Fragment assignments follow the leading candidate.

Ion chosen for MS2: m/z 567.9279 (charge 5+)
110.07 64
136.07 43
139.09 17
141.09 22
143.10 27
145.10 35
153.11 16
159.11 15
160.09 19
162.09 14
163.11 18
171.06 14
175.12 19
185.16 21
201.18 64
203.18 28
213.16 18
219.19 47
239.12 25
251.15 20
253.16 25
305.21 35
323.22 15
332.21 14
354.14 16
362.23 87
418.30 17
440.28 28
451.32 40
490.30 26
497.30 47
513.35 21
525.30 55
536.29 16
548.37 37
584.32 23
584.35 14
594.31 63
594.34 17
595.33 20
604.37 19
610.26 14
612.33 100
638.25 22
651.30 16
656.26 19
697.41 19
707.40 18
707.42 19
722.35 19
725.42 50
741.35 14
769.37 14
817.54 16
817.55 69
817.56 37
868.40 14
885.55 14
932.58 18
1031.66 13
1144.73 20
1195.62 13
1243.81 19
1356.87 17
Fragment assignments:
  451.32 y1 +K[+304.2054]
  548.37 y2 +P
  817.55 y4 +LR
  932.58 y5 +D
  1031.66 y6 +V
  1144.73 y7 +L
  1243.81 y8 +V
  1356.87 y9 +L
  362.23 b1 +[+304.2054]-G
  525.30 b2 +Y
  612.33 b3 +S
  725.42 b4 +L
  594.31 b3-18
  707.40 b4-18
  497.30 a2
  185.16 internal LV-28
  213.16 internal LV
  239.12 internal TH
  251.15 internal HL
  354.14 internal DTH
  110.07 imm(H)
  136.07 imm(Y)
  305.21 intact tag
First choice: [+304.2054]-GYSLVSGGTDTHLVLVDLRPK[+304.2054], 99%
Chemical formula: C113[13C]14H211N33[15N]2O37
Share of listed intensity explained: 51%
From protein: Serine hydroxymethyltransferase, mitochondrial (Shmt2, Q9CZN7)
Protein positions: 369-389
Stretches of unproven order: V5-H12, L18-R19

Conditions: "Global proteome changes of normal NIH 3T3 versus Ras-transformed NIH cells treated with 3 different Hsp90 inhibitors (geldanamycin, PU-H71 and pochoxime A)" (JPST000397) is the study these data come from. Sampled organism(s): Mus musculus. The sample: material: cultured fibroblast cells; time: 24 h treatment; medium: DMEM with 10% fetal bovine serum; mixed in run: normal NIH-3T3 and Ras-transformed NIH-3T3 cells treated with vehicle (DMSO), geldanamycin, PU-H71 or pochoxime A. The proteins underwent trypsin digestion. Instrument for these spectra: TripleTOF 5600.